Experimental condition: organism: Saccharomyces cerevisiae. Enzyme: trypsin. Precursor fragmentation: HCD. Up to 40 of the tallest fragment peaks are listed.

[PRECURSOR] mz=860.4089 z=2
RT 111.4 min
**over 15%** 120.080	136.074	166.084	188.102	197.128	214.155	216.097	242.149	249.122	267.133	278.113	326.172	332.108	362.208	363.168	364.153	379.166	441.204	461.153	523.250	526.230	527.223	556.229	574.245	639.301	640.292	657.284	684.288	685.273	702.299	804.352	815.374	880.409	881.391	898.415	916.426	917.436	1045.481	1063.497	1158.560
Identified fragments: 166.084 y1 +F; 267.133 y2 +T; 242.149 b2 +QI; 702.299 b6; 815.374 b7 +L; 916.426 b8 +T; 1063.497 b9 +F; 249.122 y2-H2O; 363.168 y3-H2O; 364.153 y3-NH3; 526.230 y4-H2O; 640.292 y5-NH3; 326.172 b3-NH3; 441.204 b4-NH3; 556.229 b5-NH3; 684.288 b6-H2O; 685.273 b6-NH3; 898.415 b8-H2O; 1045.481 b9-H2O; 1158.560 b10-H2O; 214.155 a2; 188.102 int. NT-CO; 216.097 int. NT; 278.113 int. YN; 332.108 int. TDD; 362.208 int. LTF; 461.153 int. TDDE; 120.080 immonium F; 136.074 immonium Y; 917.436 b8 13C
Candidates, best first: {"QITDDELTFLYNTF": "confident"}
PTMs: none | Molecular formula: C79H114N16O27 | Bond coverage: 7 of 13